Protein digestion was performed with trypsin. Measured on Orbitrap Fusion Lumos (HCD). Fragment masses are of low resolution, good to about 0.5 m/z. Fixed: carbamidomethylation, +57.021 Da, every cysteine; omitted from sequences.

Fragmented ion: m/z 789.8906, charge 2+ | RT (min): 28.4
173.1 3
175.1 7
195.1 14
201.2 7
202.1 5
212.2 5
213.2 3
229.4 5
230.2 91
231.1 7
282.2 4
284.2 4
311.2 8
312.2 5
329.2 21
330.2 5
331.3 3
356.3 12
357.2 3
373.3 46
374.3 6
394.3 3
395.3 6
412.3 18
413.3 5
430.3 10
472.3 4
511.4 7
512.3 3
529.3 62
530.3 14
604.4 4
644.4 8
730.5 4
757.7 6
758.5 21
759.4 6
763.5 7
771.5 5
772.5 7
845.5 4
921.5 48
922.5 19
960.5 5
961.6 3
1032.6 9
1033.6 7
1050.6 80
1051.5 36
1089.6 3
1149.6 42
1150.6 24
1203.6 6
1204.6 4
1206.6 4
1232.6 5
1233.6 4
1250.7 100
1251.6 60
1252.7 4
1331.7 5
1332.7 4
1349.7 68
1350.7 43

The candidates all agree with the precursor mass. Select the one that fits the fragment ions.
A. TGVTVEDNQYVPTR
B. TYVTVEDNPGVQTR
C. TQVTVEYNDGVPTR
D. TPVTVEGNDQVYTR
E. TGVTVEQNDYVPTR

Answer: C
The number of matched b and y ions is 5 for A, 3 for B, 15 for C, 1 for D and 4 for E.

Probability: 99%
Peaks accounted for:
  175.1 y1
  212.2 b2-H2O
  230.2 b2
  311.2 b3-H2O
  329.2 b3
  356.3 y3-NH3
  357.2 y3-NH3+i
  373.3 y3
  374.3 y3+i
  412.3 b4-H2O
  430.3 b4
  472.3 y4
  529.3 y5 or b5
  644.4 y6
  758.5 y7
  759.4 y7+i
  921.5 y8
  922.5 y8+i
  1032.6 b9-H2O or y9-H2O
  1050.6 y9
  1051.5 y9+i
  1089.6 b10-H2O
  1149.6 y10
  1150.6 y10+i
  1206.6 b11
  1232.6 y11-H2O
  1250.7 y11
  1251.6 y11+i
  1331.7 y12-H2O
  1349.7 y12
  1350.7 y12+i